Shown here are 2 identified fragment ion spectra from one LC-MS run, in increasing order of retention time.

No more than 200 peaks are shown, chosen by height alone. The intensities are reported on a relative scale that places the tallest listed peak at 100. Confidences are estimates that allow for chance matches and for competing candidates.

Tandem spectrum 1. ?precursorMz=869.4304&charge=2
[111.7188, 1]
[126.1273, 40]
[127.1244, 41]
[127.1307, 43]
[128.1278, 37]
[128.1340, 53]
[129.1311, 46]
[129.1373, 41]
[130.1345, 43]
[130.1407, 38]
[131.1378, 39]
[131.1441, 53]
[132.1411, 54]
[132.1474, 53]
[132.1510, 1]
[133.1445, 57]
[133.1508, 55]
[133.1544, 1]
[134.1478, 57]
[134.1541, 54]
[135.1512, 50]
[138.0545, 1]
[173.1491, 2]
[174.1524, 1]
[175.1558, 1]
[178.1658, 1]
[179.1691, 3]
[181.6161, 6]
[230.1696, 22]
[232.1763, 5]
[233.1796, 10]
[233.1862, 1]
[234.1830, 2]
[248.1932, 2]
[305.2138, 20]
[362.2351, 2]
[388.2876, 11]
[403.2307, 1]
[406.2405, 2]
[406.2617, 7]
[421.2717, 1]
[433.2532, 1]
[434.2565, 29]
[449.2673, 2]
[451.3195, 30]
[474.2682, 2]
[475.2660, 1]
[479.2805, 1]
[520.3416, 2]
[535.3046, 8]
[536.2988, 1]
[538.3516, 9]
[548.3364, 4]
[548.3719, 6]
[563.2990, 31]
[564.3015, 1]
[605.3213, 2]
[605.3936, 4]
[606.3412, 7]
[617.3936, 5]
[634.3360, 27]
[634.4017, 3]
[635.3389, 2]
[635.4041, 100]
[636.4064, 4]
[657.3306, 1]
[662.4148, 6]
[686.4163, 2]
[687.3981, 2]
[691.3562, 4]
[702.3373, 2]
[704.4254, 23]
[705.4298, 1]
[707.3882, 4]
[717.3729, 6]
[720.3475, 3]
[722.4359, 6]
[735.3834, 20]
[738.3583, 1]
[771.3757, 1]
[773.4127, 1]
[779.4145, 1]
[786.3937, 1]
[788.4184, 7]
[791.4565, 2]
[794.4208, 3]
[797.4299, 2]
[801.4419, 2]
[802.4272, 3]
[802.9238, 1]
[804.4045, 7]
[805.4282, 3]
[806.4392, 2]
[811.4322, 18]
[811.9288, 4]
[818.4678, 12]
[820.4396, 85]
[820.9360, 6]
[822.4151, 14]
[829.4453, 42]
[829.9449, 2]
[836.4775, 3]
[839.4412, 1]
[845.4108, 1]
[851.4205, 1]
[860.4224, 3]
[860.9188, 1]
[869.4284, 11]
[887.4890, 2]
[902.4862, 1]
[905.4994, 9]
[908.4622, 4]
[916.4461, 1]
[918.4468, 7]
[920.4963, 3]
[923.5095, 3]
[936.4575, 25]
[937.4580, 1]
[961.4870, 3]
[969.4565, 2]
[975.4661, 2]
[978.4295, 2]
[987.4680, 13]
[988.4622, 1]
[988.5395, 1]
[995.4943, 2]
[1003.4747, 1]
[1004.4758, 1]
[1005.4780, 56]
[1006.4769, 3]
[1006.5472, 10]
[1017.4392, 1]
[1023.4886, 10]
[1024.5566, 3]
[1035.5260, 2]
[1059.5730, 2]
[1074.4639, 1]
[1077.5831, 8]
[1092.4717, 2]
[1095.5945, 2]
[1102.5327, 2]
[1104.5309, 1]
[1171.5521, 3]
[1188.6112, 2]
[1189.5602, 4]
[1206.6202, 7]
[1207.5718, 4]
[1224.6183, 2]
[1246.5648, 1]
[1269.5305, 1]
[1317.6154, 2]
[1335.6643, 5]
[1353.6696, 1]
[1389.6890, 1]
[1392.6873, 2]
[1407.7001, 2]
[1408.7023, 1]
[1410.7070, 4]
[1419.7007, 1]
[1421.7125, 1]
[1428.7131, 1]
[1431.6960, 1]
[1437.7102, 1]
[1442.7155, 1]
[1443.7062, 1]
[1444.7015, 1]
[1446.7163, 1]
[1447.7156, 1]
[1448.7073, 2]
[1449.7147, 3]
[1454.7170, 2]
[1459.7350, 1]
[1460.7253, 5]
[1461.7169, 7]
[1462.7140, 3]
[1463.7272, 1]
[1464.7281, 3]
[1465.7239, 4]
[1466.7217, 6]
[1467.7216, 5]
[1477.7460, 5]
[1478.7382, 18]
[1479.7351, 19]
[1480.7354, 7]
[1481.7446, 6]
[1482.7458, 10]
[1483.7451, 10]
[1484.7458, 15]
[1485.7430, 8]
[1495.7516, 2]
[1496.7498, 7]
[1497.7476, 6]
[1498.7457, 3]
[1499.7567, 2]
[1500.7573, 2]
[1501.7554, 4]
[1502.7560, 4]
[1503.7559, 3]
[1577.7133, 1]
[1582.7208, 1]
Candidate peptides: {"[+304.2071]-EEATSNS[+79.9663]PSK[+304.2071]": "99%"}
Modified residues: a TMTpro tag on the N-terminus, phosphorylation on S7 and a TMTpro tag on K10
Precursor mass error: -1.0 ppm
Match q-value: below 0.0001
Peak labels: tag reporter = 126.13 | tag reporter = 127.12 | tag reporter = 127.13 | tag reporter = 128.13 | tag reporter = 128.13 | tag reporter = 129.13 | tag reporter = 129.14 | tag reporter = 130.13 | tag reporter = 130.14 | tag reporter = 131.14 | tag reporter = 131.14 | tag reporter = 132.14 | tag reporter = 132.15 | tag reporter = 132.15 | tag reporter = 133.14 | tag reporter = 133.15 | tag reporter = 133.15 | tag reporter = 134.15 | tag reporter = 134.15 | tag reporter = 135.15 | whole tag = 305.21 | a1 = 406.26 | b1 = 434.26 | y1 = 451.32 | y2-H2O = 520.34 | a2 = 535.30 | y2 = 538.35 | b2 = 563.30 | b2 13C = 564.30 | a3 = 606.34 | y3-H2O = 617.39 | b3 = 634.34 | b3 13C = 635.34 | y3 = 635.40 | y3 13C = 636.41 | y4-H3PO4 = 704.43 | y4-H3PO4 13C = 705.43 | a4 = 707.39 | b4-H2O = 717.37 | b4 = 735.38 | a5 = 794.42 | b5-H2O = 804.40 | y5-H3PO4 = 818.47 | p-H3PO4(2+) = 820.44 | p-H3PO4(2+) 13C = 820.94 | b5 = 822.42 | p-H2O(2+) = 860.42 | p-H2O(2+) 13C = 860.92 | p(2+) = 869.43 | y6-H3PO4 = 905.50 | a6 = 908.46 | y5 = 916.45 | b6-H2O = 918.45 | b6 = 936.46 | b6 13C = 937.46 | y6 = 1003.47 | y6 13C = 1004.48 | b7-H3PO4 = 1005.48 | b7-H3PO4 13C = 1006.48 | y7-H3PO4 = 1006.55 | y8-H3PO4 = 1077.58 | b8-H3PO4 = 1102.53 | y7 = 1104.53 | b9-H3PO4 = 1189.56 | y9-H3PO4 = 1206.62 | b9-H2O = 1269.53

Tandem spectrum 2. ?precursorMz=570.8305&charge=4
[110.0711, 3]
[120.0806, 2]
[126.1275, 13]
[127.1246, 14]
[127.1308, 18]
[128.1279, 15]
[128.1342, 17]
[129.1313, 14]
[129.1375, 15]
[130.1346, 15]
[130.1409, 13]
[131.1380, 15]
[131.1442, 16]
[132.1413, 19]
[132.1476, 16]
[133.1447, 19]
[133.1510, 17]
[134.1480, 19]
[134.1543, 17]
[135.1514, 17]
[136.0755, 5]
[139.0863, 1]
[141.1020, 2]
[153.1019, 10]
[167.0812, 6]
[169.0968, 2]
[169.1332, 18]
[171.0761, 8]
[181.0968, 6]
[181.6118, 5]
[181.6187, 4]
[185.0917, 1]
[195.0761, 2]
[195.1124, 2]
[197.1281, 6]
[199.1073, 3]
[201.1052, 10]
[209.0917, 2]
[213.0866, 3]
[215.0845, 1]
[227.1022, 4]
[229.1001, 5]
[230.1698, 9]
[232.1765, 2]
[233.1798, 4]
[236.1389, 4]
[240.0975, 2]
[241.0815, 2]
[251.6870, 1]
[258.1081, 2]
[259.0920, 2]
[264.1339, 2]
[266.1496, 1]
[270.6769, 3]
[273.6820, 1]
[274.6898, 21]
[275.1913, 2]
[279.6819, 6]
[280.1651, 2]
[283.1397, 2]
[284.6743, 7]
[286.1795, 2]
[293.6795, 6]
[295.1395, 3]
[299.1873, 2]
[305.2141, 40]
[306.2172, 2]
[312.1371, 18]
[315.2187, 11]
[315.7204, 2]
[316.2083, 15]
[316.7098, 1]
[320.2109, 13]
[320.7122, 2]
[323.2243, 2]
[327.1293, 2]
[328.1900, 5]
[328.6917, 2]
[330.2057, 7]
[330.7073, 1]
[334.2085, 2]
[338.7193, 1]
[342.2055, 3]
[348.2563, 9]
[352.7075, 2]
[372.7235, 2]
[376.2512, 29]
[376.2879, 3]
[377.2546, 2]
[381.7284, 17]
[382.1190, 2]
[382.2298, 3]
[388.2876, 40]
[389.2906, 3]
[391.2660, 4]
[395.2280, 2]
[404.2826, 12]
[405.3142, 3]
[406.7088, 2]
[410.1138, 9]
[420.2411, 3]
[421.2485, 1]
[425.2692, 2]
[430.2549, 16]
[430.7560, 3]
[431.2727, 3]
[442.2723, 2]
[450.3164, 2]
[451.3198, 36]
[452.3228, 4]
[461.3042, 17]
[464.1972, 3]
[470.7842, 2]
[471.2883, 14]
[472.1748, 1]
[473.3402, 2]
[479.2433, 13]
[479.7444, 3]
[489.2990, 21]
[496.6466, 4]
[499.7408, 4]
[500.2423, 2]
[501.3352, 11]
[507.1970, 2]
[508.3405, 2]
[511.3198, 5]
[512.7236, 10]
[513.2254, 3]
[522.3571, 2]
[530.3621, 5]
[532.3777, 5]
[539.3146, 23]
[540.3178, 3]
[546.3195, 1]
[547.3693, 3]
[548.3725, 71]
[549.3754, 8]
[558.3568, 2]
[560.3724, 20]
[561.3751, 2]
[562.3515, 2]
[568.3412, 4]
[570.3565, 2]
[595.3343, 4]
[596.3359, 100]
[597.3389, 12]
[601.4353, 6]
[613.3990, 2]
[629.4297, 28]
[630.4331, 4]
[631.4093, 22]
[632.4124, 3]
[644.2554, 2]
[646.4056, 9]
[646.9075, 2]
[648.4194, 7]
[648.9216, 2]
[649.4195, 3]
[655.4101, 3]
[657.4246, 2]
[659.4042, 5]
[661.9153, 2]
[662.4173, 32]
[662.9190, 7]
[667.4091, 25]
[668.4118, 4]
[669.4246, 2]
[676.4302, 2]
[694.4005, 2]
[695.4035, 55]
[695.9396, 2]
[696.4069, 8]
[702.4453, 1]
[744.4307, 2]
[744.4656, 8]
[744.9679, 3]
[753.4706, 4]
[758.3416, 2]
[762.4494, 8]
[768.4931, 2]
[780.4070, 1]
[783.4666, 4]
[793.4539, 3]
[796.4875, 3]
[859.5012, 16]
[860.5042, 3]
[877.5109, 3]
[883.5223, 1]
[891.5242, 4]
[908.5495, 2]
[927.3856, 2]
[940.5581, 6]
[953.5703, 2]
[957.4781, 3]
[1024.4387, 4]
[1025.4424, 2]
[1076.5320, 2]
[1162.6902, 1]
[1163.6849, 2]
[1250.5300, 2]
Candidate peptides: {"[+304.2071]-AYGVPVK[+304.2071]PMT[+79.9663]PK[+304.2071]": "99%"}
Modified residues: a TMTpro tag on the N-terminus, a TMTpro tag on K7, phosphorylation on T10 and a TMTpro tag on K12
Precursor mass error: -0.2 ppm
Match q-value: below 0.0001
Peak labels: tag reporter = 126.13 | tag reporter = 127.12 | tag reporter = 127.13 | tag reporter = 128.13 | tag reporter = 128.13 | tag reporter = 129.13 | tag reporter = 129.14 | tag reporter = 130.13 | tag reporter = 130.14 | tag reporter = 131.14 | tag reporter = 131.14 | tag reporter = 132.14 | tag reporter = 132.15 | tag reporter = 133.14 | tag reporter = 133.15 | tag reporter = 134.15 | tag reporter = 134.15 | tag reporter = 135.15 | immonium Y = 136.08 | int(VP-CO) = 169.13 | int(VP) = 197.13 | int(PM-CO) = 201.11 | int(PM) = 229.10 | y2(2+) = 274.69 | y2(2+) 13C = 275.19 | whole tag = 305.21 | whole tag 13C = 306.22 | y3-H3PO4(2+) = 316.21 | y3-H3PO4(2+) 13C = 316.71 | a1 = 348.26 | b1 = 376.25 | b1 13C = 377.25 | y4-H3PO4(2+) = 381.73 | y4-H3PO4(2+) 13C = 382.23 | int(PMT[+79.9663]) = 410.11 | y5-H3PO4(2+) = 430.25 | y5-H3PO4(2+) 13C = 430.76 | y1 = 451.32 | y1 13C = 452.32 | y5(2+) = 479.24 | y5(2+) 13C = 479.74 | a2 = 511.32 | y2-H2O = 530.36 | int(VK[+304.2071]) = 532.38 | b2 = 539.31 | b2 13C = 540.32 | y2 = 548.37 | y2 13C = 549.38 | a3 = 568.34 | b3 = 596.34 | b3 13C = 597.34 | int(PVK[+304.2071]) = 629.43 | int(PVK[+304.2071]) 13C = 630.43 | y3-H3PO4 = 631.41 | y3-H3PO4 13C = 632.41 | y6-H3PO4(2+) = 646.41 | y6-H3PO4(2+) 13C = 646.91 | b7(2+) = 662.42 | b7(2+) 13C = 662.92 | a4 = 667.41 | a4 13C = 668.41 | b4 = 695.40 | y7-H3PO4(2+) = 695.94 | b4 13C = 696.41 | y8-H3PO4(2+) = 744.47 | y8-H3PO4(2+) 13C = 744.97 | y4-H3PO4 = 762.45 | y8(2+) = 793.45 | y5-H3PO4 = 859.50 | y5-H3PO4 13C = 860.50 | b6 = 891.52 | y5 = 957.48

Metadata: This sample is of Homo sapiens origin. Recorded for this sample: strain: RPE1; material: cells; tmt mix: wild type and Cdh1 mutant, barasertib and untreated. Proteins were cut into peptides with trypsin. The instrument in this experiment was Orbitrap Eclipse; ions were fragmented by HCD.